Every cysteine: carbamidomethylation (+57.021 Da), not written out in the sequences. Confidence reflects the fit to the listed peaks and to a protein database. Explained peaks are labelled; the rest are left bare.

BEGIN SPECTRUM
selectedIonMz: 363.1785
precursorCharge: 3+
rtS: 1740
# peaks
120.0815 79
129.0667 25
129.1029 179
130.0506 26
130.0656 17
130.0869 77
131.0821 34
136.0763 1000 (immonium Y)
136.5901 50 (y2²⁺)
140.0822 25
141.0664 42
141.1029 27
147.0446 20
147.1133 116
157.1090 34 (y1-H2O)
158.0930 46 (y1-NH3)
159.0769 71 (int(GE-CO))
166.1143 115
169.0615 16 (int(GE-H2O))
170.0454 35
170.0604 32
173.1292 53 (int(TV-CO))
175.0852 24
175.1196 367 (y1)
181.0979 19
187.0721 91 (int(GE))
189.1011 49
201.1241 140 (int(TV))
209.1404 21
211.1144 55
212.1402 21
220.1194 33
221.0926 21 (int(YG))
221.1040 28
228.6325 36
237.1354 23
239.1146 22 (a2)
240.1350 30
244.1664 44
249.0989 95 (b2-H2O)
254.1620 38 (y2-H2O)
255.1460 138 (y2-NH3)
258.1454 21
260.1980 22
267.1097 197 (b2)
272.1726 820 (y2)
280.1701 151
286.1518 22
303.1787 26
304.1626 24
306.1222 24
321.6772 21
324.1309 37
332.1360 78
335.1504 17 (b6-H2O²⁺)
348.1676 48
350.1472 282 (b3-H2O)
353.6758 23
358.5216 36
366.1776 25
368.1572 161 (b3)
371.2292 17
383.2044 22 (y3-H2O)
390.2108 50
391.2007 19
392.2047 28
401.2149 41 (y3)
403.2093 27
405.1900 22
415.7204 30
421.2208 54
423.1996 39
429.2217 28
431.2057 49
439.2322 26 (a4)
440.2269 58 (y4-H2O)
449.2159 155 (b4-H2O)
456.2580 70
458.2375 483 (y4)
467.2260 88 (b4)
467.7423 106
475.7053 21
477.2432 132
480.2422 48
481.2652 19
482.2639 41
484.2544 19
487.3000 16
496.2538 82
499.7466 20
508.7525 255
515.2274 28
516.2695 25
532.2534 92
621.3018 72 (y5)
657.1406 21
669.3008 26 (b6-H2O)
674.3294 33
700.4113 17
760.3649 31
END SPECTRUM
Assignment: EHTVYGEPR [0.99]
Modifications: none
Theoretical neutral mass: 1086.5094 Da
Mass error: +3.9 ppm
Matched intensity: 59%
Cleavages seen: 7 of 8
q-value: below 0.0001
From protein: Melanoma-associated antigen 4 (MAGEA4, P43358)
Location: 236-244
Neutral mass: 1086.514 Da
Order not shown by the fragments: E1-H2

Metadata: The sample analysed here came from Homo sapiens. Peptides were produced with trypsin as the protease. Data were collected with HCD fragmentation on Q Exactive.